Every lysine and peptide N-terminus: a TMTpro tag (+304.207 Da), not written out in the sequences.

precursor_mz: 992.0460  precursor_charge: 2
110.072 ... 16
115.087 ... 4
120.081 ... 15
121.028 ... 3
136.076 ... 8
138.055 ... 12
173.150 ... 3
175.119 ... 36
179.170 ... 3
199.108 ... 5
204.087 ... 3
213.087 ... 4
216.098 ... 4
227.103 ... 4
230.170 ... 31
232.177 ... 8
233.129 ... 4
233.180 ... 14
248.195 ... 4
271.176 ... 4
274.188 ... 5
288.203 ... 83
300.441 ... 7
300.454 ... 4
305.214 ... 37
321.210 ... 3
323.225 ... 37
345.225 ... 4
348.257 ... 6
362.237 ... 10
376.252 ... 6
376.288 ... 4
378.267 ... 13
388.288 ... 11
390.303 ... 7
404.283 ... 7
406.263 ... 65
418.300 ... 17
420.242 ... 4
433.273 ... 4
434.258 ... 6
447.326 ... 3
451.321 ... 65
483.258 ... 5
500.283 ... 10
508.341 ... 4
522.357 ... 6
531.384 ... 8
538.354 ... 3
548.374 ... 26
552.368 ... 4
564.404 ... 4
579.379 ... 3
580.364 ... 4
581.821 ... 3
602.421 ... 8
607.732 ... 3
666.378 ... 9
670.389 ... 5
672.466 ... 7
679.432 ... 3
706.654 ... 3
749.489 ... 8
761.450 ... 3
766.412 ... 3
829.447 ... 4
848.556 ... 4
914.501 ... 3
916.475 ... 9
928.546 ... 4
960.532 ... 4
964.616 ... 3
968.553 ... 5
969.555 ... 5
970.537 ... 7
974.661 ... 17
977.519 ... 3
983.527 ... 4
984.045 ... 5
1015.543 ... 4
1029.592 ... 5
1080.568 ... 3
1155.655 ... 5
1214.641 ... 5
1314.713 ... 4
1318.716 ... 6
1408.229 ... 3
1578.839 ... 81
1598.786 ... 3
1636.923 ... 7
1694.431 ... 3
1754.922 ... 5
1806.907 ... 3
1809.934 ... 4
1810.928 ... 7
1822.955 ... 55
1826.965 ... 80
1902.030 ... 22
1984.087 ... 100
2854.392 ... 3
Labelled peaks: y1 +R = 175.119; y2 +L = 288.203; y4 +PD = 500.283; y6 +GI = 670.389; y9 +AQV = 968.553; b1 +T = 406.263; b3 +PY = 666.378; b4 +Y = 829.447; b5 +S = 916.475; b6 +V = 1015.543; b8 +AQ = 1214.641; y2-NH3 = 271.176; y4-NH3 = 483.258; a1 = 378.267; p-NH3^2 = 983.527; imm. Y = 136.076; tag ion = 305.214; y9 iso1 = 969.555
Candidates, best first: {"TPYYSVAQVGIPDLR": 0.99}
Chemical formula: C85[13C]7H144N20[15N]2O26
Theoretical neutral mass: 1982.0798 Da
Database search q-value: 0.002
From protein: Vacuolar fusion protein MON1 homolog A (MON1A, Q86VX9)
Position in protein: 529-543
Species: Homo sapiens
Observed mass: 1982.077 Da
Order not shown by the fragments: P2-Y3, A7-Q8, G10-I11, P12-D13

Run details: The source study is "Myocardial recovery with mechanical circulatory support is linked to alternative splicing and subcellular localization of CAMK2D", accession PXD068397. The biological material was derived from Homo sapiens. Digestion: trypsin. Spectra were acquired on Q Exactive HF-X. Charge deconvolution was applied to those fragments whose charge was readable.